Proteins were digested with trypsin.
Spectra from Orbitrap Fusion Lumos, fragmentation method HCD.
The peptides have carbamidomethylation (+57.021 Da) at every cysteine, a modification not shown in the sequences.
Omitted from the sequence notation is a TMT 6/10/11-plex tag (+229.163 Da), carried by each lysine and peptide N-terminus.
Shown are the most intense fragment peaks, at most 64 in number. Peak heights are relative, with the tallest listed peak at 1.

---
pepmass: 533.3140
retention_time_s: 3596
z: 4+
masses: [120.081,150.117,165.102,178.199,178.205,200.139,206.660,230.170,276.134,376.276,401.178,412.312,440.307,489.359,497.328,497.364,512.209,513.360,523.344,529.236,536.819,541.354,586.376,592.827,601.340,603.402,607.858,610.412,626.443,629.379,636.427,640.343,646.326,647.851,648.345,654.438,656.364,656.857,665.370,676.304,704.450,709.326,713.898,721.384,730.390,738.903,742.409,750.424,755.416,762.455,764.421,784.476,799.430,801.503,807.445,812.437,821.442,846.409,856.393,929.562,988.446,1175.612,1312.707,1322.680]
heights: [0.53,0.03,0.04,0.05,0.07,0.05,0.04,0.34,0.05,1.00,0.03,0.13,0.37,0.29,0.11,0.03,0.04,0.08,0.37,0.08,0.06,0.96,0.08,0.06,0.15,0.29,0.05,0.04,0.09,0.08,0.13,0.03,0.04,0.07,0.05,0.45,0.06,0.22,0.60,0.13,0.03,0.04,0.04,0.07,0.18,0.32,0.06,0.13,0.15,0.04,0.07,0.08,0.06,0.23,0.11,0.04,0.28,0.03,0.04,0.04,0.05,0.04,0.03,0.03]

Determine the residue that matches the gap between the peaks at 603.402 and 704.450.
Between the peaks lies a gap of 101.048, matching threonine (T), for which the residue mass is 101.048.

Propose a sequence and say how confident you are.
* PITIFQERDPTNIK | very high

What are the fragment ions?
120.081,Imm-F
230.170,intact tag
276.134,FQ internal
376.276,y1+
401.178,ERD internal
412.312,a2+
440.307,b2+
489.359,y2+
513.360,a3+
523.344,b3-H2O+
529.236,QERD internal
536.819,y7++
541.354,b3+
586.376,y3-NH3+
592.827,y8-NH3++
601.340,y8++
603.402,y3+
607.858,b8++
626.443,a4+
636.427,b4-H2O+
654.438,b4+
656.364,b9-H2O++
656.857,b9-NH3++
665.370,b9++
704.450,y4+
713.898,b10++
730.390,y10-NH3++
738.903,y10++
755.416,b11-H2O++
764.421,b11++
784.476,y5-NH3+
801.503,b5+
812.437,b12-H2O++
821.442,b12++
929.562,b6+
1312.707,b9-NH3+

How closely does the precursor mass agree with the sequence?
That is an error of +0.9 ppm, since the calculated m/z is 533.3135.

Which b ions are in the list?
b2, b3, b4, b5, b6, b8, b9, b10, b11 and b12.

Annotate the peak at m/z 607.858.
The ion b8++ accounts for m/z 607.858: the first 8 residues (PITIFQER), charge 2+.

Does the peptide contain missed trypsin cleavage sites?
The chain stayed uncut after R8, which makes 1.